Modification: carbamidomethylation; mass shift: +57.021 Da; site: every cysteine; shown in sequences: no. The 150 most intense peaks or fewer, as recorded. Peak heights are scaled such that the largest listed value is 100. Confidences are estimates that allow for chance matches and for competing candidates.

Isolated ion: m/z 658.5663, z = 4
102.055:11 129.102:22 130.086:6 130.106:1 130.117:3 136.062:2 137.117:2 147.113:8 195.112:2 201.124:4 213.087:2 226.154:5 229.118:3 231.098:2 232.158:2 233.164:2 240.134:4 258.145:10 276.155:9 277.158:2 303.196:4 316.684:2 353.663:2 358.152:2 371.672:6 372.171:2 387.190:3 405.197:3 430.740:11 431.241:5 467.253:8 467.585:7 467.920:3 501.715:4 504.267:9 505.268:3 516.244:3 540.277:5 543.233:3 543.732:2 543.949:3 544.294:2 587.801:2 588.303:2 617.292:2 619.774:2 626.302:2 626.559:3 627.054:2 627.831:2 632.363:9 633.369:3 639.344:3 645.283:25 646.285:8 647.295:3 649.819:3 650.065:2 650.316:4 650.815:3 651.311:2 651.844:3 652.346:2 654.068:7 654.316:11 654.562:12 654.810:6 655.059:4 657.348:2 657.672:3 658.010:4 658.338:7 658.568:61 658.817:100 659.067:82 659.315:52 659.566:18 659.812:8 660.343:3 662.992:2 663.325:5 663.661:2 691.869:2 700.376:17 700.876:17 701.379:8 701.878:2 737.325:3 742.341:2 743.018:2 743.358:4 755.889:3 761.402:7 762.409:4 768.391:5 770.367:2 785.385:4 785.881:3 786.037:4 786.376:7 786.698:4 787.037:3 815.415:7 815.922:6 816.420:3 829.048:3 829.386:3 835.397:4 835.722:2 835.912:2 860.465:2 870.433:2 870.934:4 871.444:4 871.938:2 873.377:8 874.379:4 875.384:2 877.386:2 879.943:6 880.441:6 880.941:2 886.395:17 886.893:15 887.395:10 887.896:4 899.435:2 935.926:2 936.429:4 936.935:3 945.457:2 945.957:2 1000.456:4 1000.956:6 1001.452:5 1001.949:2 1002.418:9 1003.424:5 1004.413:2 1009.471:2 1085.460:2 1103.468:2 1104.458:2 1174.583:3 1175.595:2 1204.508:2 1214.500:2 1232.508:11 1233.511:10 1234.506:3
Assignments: y1 +K (147.113), y2 +E (276.155), y3 +E (405.197), y4 +V (504.267), y5 +K (632.363), y5²⁺ (316.684), y6 +E (761.402), y7 +V (860.465), y7²⁺ (430.740), y11 (1174.583), y11²⁺ (587.801), y12²⁺ +K (651.844), y13²⁺ +P (700.376), y13³⁺ (467.253), y15²⁺ +TE (815.415), y15³⁺ (543.949), y16²⁺ +E (879.943), y17²⁺ +M (945.457), y18³⁺ +P (662.992), y22⁴⁺ (626.302), b4 (516.244), b5 +E (645.283), b6 +P (742.341), b6²⁺ (371.672), b7 +M (873.377), b8 +E (1002.418), b8²⁺ (501.715), b9 +T (1103.468), b10 +E (1232.508), b16²⁺ (886.395), b17²⁺ +V (935.926), b18²⁺ +E (1000.456), b20³⁺ +KV (743.018), b21³⁺ +E (786.037), b22³⁺ +E (829.048), y1-H2O (129.102), y1-NH3 (130.086), y2-H2O (258.145), y3-H2O (387.190), y13-NH3²⁺ (691.869), y14-H2O²⁺ (755.889), y16-H2O²⁺ (870.934), b9-H2O (1085.460), b9-H2O²⁺ (543.233), b10-H2O (1214.500), b16-H2O²⁺ (877.386), a1 (102.055), a5 (617.292), a10 (1204.508), prec-H2O⁴⁺ (654.068), prec-NH3⁴⁺ (654.316), prec⁴⁺ (658.568), internal-VE-CO (201.124), internal-TE-H2O (213.087), internal-PK (226.154), internal-VE (229.118), internal-TE (231.098), internal-PKGAAD (540.277), y1-H2O 13C (130.106), y2 13C (277.158), b6²⁺ 13C (372.171), y7²⁺ 13C (431.241), y13³⁺ 13C (467.585), y13³⁺ 13C2 (467.920), y4 13C (505.268), b9-H2O²⁺ 13C (543.732), y11²⁺ 13C (588.303), y5 13C (633.369), b5 13C (646.285), y12²⁺ 13C (652.346), prec-NH3⁴⁺ 13C (654.562), prec-NH3⁴⁺ 13C2 (654.810), prec-NH3⁴⁺ 13C3 (655.059), prec⁴⁺ 13C (658.817), prec⁴⁺ 13C2 (659.067), prec⁴⁺ 13C3 (659.315), y18³⁺ 13C (663.325), y18³⁺ 13C2 (663.661), y13²⁺ 13C (700.876), y13²⁺ 13C2 (701.379), y13²⁺ 13C3 (701.878), b20³⁺ 13C (743.358), y6 13C (762.409), b21³⁺ 13C (786.376), y15²⁺ 13C (815.922), y15²⁺ 13C2 (816.420), b22³⁺ 13C (829.386), y16-H2O²⁺ 13C (871.444), y16-H2O²⁺ 13C2 (871.938), b7 13C (874.379), b7 13C2 (875.384), y16²⁺ 13C (880.441), y16²⁺ 13C2 (880.941), b16²⁺ 13C (886.893), b16²⁺ 13C2 (887.395), b16²⁺ 13C3 (887.896), b17²⁺ 13C (936.429), b17²⁺ 13C2 (936.935), y17²⁺ 13C (945.957), b18²⁺ 13C (1000.956), b18²⁺ 13C2 (1001.452), b18²⁺ 13C3 (1001.949), b8 13C (1003.424), y11 13C (1175.595), b10 13C (1233.511), b10 13C2 (1234.506)
Leading candidate: ERTEEPMETEPKGAADVEKVEEK
Estimated probability: 98%
Modifications: none | Mass error: -0.8 ppm | Share of listed intensity explained: 86% | Backbone bonds with an ion: 17 of 22 | Source protein: Chromodomain-helicase-DNA-binding protein 4 (CHD4, Q14839) | Residues: 1625-1647 | Organism: Homo sapiens

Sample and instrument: The sample originates from Homo sapiens. Sample conditions: extract: whole proteome; method: triplex SILAC (light/medium/heavy), basic reversed-phase fractionation, Q Exactive; silac mix: light lenalidomide 1 uM, medium lenalidomide 10 uM, heavy DMSO; fraction: 04. Proteolysis: trypsin. The method of fragmentation was HCD.